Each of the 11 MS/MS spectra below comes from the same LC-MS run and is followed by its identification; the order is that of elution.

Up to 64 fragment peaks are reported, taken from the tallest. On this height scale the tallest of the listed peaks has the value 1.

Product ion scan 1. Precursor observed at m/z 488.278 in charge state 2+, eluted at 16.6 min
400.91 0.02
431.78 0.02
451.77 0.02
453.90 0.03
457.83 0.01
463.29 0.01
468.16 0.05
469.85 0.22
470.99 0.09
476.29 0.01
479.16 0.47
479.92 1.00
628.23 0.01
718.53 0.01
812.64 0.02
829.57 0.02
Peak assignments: 468.16 (y4); 479.16 (parent-H2O(2+))
Top hit: QEIHHLAK (probable, 90%)
Formula: C43H70N14O12; Bonds covered: 1 of 7; Measured neutral mass: 974.541 Da; Order taken from the database: Q1-H4, H5-K8

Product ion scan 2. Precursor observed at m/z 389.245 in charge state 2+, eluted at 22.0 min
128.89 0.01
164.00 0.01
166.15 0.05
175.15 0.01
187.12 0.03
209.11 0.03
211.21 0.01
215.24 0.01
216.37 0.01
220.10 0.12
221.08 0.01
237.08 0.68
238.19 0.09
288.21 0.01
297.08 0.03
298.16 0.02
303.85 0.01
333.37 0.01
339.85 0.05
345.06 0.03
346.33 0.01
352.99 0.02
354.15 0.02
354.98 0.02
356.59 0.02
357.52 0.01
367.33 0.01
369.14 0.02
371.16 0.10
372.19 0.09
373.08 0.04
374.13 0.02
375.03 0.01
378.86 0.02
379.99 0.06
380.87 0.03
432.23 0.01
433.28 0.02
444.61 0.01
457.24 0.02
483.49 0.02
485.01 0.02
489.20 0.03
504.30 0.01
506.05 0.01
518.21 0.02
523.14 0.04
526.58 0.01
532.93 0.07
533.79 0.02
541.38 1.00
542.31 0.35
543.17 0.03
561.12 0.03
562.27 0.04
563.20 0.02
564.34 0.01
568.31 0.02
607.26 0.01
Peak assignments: 345.06 (y3); 541.38 (y5); 339.85 (y6(2+)); 237.08 (b2); 433.28 (b4); 220.10 (b2-NH3); 209.11 (a2); 542.31 (y5 isotope)
Top hit: VHPVGIR (confident, 99%)
Formula: C35H60N12O8; Bonds covered: 3 of 6; Measured neutral mass: 776.475 Da; Order taken from the database: P3-V4, G5-R7

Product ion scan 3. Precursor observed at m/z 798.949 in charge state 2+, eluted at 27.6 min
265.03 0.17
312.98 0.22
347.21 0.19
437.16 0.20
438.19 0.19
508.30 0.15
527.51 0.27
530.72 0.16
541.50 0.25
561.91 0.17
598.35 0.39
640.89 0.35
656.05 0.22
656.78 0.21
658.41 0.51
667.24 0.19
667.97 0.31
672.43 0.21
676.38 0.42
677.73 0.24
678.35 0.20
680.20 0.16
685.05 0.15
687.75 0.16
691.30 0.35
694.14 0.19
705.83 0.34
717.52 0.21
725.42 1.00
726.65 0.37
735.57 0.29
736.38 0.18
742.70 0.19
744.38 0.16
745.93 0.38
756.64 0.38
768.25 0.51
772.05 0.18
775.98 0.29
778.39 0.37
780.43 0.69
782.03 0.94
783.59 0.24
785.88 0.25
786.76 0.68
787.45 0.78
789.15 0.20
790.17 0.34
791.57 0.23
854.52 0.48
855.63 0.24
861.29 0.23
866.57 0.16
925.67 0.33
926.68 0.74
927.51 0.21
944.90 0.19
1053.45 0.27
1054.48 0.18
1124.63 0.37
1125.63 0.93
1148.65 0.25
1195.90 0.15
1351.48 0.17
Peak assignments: 347.21 (y3); 725.42 (y7); 854.52 (y8); 925.67 (y9); 1053.45 (y10); 527.51 (y10(2+)); 1124.63 (y11); 656.05 (y13(2+)); 691.30 (y14(2+)); 672.43 (b8); 676.38 (b15(2+)); 790.17 (parent-H2O(2+)); 855.63 (y8 isotope); 1054.48 (y10 isotope)
Top hit: AGSASVAKAEAHGLTVK (confident, 99%)
Formula: C68H117N21O23; Bonds covered: 9 of 16; Measured neutral mass: 1595.883 Da; Order taken from the database: A1-S3, S5-V6, A11-L14, V16-K17

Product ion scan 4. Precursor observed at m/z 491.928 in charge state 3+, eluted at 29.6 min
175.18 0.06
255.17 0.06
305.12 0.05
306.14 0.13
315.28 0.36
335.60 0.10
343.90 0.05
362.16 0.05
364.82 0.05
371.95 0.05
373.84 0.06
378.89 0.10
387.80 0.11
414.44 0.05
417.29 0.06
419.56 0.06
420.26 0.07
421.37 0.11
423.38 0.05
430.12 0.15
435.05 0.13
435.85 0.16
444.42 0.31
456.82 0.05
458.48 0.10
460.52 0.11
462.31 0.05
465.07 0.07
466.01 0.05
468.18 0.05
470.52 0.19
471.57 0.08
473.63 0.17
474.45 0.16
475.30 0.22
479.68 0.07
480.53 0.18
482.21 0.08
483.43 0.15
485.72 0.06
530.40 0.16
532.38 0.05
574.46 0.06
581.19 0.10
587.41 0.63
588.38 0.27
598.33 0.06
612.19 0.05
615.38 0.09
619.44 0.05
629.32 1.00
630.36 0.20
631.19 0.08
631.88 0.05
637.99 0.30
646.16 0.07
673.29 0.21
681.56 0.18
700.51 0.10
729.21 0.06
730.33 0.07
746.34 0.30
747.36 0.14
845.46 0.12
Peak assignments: 175.18 (y1); 417.29 (y4); 532.38 (y5); 629.32 (y6); 315.28 (y6(2+)); 430.12 (y8(2+)); 587.41 (y11(2+)); 673.29 (y13(2+)); 615.38 (b6); 746.34 (b7); 373.84 (b7(2+)); 845.46 (b8); 423.38 (b8(2+)); 421.37 (y8-H2O(2+)); 598.33 (b6-NH3); 630.36 (y6 isotope); 747.36 (b7 isotope)
Top hit: KGDLSNMVPDGKGR (confident, 99%)
Formula: C60H104N20O21S; Bonds covered: 8 of 13; Measured neutral mass: 1472.762 Da; Order taken from the database: G2-D3, L4-N6, G11-G13

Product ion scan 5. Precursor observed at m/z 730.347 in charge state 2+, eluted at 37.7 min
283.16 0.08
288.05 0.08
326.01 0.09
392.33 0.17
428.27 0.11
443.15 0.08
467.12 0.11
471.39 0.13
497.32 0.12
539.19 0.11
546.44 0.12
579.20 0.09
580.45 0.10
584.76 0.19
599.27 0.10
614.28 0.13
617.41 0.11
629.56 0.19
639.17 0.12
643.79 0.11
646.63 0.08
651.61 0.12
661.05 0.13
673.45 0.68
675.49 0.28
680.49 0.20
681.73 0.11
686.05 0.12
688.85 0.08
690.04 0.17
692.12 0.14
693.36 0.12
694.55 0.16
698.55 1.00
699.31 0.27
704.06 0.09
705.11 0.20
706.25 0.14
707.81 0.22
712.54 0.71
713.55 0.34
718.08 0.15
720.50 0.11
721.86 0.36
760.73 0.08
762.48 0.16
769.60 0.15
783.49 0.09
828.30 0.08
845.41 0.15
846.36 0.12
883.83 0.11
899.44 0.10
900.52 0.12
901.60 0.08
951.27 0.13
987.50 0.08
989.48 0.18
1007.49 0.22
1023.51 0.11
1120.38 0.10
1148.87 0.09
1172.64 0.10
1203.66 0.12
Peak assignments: 471.39 (y5); 675.49 (y7); 762.48 (y8); 899.44 (y9); 989.48 (b8); 283.16 (a2)
Top hit: M[Oxidation]YYSHSGFPGGIK (probable, 90%)
Formula: C67H94N16O19S; Bonds covered: 4 of 12; Measured neutral mass: 1458.679 Da; Order taken from the database: M1-S4, G7-F8, P9-K13

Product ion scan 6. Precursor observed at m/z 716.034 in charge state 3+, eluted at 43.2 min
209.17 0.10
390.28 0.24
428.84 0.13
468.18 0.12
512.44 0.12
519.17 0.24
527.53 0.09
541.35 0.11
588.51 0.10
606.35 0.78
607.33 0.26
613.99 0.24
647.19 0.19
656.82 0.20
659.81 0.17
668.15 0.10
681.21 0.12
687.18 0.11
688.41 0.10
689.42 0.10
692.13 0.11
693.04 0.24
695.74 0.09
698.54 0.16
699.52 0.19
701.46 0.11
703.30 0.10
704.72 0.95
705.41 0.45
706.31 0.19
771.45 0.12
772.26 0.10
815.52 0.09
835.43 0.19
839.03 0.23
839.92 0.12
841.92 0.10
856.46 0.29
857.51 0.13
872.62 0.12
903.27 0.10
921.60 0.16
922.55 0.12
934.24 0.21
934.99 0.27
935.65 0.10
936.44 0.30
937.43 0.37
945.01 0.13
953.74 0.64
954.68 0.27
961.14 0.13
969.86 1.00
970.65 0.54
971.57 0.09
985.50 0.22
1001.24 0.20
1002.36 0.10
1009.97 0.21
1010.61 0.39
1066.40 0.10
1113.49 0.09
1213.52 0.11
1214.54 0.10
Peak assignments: 519.17 (y4); 647.19 (y5); 835.43 (y7); 936.44 (y8); 969.86 (y17(2+)); 209.17 (b2); 541.35 (b10(2+)); 656.82 (b12(2+)); 934.24 (y16(2+) or b9)
Top hit: AHAGKLENIFETMGQDEKK (probable, 90%)
Formula: C92H148N26O31S; Bonds covered: 6 of 18; Measured neutral mass: 2145.080 Da; Order taken from the database: A1-H2, A3-F10, M13-G14, D16-K19

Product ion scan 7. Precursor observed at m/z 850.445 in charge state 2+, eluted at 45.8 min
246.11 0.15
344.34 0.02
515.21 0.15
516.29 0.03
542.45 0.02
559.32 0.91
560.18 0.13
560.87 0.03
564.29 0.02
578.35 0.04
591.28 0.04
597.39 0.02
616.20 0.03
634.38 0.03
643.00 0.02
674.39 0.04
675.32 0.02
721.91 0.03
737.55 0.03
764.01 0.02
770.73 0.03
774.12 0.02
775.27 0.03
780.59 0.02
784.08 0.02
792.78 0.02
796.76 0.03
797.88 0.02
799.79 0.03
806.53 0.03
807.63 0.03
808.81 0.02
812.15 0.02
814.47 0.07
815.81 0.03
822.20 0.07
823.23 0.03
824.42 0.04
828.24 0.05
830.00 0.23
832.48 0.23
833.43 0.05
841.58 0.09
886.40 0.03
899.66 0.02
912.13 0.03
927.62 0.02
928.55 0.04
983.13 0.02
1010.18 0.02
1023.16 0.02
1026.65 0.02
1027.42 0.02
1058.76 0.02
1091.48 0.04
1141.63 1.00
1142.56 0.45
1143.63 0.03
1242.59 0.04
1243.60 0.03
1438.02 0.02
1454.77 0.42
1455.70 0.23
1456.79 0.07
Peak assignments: 246.11 (y2); 559.32 (y5); 674.39 (y6); 578.35 (y10(2+)); 643.00 (y11(2+)); 814.47 (b8); 927.62 (b9); 1026.65 (b10); 1141.63 (b11); 1242.59 (b12); 1454.77 (b14); 841.58 (parent-H2O(2+)); 560.18 (y5 isotope); 675.32 (y6 isotope); 1142.56 (b11 isotope); 1243.60 (b12 isotope); 1455.70 (b14 isotope)
Top hit: GAASEELRLVDTPDAR (confident, 99%)
Formula: C70H118N22O27; Bonds covered: 8 of 15; Measured neutral mass: 1698.875 Da; Order taken from the database: G1-E5, L7-R8, P13-D14, A15-R16

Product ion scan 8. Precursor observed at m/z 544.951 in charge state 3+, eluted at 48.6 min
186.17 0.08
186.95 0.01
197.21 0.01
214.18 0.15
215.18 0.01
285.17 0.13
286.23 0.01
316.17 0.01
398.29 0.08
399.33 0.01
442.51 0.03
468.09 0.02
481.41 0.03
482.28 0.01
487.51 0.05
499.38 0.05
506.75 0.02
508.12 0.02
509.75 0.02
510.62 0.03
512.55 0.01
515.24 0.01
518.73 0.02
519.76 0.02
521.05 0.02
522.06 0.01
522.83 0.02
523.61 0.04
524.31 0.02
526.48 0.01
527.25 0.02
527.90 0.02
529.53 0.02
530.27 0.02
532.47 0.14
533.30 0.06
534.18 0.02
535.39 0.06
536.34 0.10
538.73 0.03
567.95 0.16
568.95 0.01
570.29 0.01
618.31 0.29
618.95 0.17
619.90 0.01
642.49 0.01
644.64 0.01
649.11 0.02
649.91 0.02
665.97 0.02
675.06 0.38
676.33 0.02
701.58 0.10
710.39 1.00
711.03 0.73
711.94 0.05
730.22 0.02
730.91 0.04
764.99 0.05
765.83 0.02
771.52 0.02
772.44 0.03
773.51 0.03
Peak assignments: 532.47 (y9(2+)); 567.95 (y10(2+)); 618.31 (y11(2+)); 675.06 (y12(2+)); 710.39 (y13(2+)); 214.18 (b2); 285.17 (b3); 398.29 (b4); 499.38 (b5); 701.58 (y13-H2O(2+)); 481.41 (b5-H2O); 186.17 (a2); 399.33 (b4 isotope)
Top hit: NVALTAPYFHDASAR (probable, 90%)
Formula: C73H109N21O22; Bonds covered: 5 of 14; Measured neutral mass: 1631.831 Da; Order taken from the database: N1-V2, P7-R15

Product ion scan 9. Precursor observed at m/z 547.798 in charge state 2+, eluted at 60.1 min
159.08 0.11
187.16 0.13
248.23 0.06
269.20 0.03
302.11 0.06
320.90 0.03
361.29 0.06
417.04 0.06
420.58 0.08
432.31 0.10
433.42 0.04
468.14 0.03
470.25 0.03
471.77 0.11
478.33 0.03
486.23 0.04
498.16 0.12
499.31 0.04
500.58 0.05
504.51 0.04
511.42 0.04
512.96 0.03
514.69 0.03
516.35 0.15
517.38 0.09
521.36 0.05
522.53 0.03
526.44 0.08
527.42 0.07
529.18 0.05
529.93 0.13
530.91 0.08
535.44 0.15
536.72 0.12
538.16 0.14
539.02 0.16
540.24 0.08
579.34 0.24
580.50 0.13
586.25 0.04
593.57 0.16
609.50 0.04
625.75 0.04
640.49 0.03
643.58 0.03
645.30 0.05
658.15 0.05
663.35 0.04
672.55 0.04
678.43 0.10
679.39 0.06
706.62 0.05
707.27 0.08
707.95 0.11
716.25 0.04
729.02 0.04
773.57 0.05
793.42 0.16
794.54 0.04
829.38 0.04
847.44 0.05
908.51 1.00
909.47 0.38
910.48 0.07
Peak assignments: 248.23 (y2); 361.29 (y3); 432.31 (y4); 579.34 (y5); 678.43 (y6); 793.42 (y7); 908.51 (y8); 187.16 (b2); 302.11 (b3); 516.35 (b5); 663.35 (b6); 847.44 (b8); 498.16 (b5-H2O); 645.30 (b6-H2O); 716.25 (b7-H2O); 829.38 (b8-H2O); 159.08 (a2); 539.02 (parent-H2O(2+)); 499.31 (b5-H2O isotope); 679.39 (y6 isotope); 794.54 (y7 isotope); 909.47 (y8 isotope)
Top hit: SVDDVFALTK (confident, 99%)
Formula: C49H79N11O17; Bonds covered: 7 of 9; Measured neutral mass: 1093.581 Da; Order taken from the database: S1-V2, T9-K10

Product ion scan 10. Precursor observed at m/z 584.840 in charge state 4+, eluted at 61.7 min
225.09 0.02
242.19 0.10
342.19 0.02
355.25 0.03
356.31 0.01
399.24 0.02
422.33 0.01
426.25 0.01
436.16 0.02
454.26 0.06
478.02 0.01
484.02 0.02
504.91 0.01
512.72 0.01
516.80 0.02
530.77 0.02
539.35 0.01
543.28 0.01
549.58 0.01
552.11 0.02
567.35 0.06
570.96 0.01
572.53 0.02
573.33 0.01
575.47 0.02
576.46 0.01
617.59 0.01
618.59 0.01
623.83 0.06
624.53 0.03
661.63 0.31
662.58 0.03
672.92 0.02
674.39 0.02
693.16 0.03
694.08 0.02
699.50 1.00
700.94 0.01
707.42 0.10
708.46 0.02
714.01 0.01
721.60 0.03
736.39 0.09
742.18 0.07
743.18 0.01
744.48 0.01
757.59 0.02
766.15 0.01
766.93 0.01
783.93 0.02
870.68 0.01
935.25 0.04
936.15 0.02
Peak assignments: 721.60 (y13(2+)); 935.25 (y17(2+)); 623.83 (y17(3+)); 661.63 (y18(3+)); 699.50 (y19(3+)); 242.19 (b2); 355.25 (b3); 399.24 (y3-NH3); 356.31 (b3 isotope)
Top hit: IQIIELNAGNVGRDANELLRK (confident, 99%)
Formula: C100H174N32O32; Bonds covered: 4 of 20; Measured neutral mass: 2335.331 Da; Order taken from the database: I1-Q2, E5-A8, G9-K21

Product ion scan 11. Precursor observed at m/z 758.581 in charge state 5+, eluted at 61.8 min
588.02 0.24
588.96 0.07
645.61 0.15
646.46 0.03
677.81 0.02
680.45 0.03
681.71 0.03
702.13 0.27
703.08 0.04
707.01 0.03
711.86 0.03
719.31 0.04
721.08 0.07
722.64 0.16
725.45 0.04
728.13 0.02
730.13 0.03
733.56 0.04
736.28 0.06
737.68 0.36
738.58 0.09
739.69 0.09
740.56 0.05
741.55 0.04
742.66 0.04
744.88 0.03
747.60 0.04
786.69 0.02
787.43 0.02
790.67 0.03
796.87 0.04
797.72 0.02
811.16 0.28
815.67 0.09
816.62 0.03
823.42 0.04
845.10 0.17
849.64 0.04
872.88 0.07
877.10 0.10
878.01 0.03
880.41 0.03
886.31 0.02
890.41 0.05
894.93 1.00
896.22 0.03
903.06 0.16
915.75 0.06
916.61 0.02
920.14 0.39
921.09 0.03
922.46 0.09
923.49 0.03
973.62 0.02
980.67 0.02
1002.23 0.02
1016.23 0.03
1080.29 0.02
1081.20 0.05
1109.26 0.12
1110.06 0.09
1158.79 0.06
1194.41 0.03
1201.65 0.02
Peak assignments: 588.02 (y9(2+)); 645.61 (y10(2+)); 702.13 (y11(2+)); 737.68 (y12(2+)); 815.67 (y14(2+)); 811.16 (y22(3+)); 1109.26 (b21(2+)); 739.69 (b21(3+))
Top hit: ITAQSEDDRDLDTRNGGDAEGVALDLRPWVYGQR (probable, 90%)
Formula: C159H250N50O58; Bonds covered: 7 of 33; Measured neutral mass: 3787.869 Da; Order taken from the database: I1-D12, T13-E20, L26-R34

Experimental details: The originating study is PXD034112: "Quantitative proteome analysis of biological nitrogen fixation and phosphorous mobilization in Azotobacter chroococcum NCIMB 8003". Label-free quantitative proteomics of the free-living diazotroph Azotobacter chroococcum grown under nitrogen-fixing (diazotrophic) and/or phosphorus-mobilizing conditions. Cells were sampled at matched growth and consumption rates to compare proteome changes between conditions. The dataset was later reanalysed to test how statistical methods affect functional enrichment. Cells washed in phosphate buffer, sonicated, proteins precipitated with 2D Clean-Up kit, resuspended in urea buffer; label-free LC-MS/MS on Orbitrap Fusion. The sample: organism: Azotobacter chroococcum; strain: NCIMB 8003; material: cells. Proteolysis: trypsin. Peptides were fragmented with CID and the spectra were recorded on Orbitrap Fusion. MS2 resolution: low (0.5 m/z tolerance).